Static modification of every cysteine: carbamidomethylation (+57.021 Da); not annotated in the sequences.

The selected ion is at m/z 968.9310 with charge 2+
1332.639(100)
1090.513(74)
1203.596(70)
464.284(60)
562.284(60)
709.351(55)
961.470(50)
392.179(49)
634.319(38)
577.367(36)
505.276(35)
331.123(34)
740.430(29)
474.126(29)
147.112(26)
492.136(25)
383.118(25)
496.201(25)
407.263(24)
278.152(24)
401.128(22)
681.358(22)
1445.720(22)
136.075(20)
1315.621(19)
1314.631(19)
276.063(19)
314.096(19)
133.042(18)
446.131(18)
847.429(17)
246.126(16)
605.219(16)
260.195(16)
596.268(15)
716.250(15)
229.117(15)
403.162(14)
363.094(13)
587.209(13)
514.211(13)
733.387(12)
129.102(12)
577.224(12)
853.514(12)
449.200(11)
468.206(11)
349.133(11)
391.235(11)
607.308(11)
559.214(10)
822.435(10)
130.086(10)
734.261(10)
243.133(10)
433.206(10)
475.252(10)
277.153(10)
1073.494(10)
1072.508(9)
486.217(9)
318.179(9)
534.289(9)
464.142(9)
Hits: {"ESDCIELENNVENLMK": "99%"}
PTMs: only the fixed ones | Explained intensity: 55% | Bonds covered: 12 of 15 | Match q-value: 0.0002 | Protein match: Myosin heavy chain, striated muscle-like isoform X1 (LOC116299520, A0A6P8IE54) | Residues: 1609-1624 | Specificity: one end was not made by the enzyme | Stretches of unproven order: E1-C4
Fragment assignments:
147.11	y1
278.15	y2
391.24	y3
505.28	y4
634.32	y5
733.39	y6
847.43	y7
961.47	y8
1090.51	y9
1203.60	y10
1332.64	y11
1445.72	y12
492.14	b4
605.22	b5
734.26	b6
129.10	y1-H2O
130.09	y1-NH3
1072.51	y9-H2O
1073.49	y9-NH3
1314.63	y11-H2O
1315.62	y11-NH3
314.10	b3-H2O
474.13	b4-H2O
587.21	b5-H2O
716.25	b6-H2O
464.14	a4
577.22	a5
229.12	int. VE
243.13	int. IE
276.06	int. DC
363.09	int. SDC
403.16	int. CIE
486.22	int. ELEN
133.04	Imm-C(cam)

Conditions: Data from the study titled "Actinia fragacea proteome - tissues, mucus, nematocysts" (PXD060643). Sample from Actinia fragacea. SDT lysis with sonication (tissues homogenised), FASP with trypsin digestion, C18 desalting; nano-LC-MS/MS on PepMap C18 column, Q Exactive HF, positive mode, data-dependent top-15 acquisition. Sample conditions: extract: SDT buffer protein extract, trypsin digest. Proteolysis: trypsin. Instrument for these spectra: Q Exactive HF.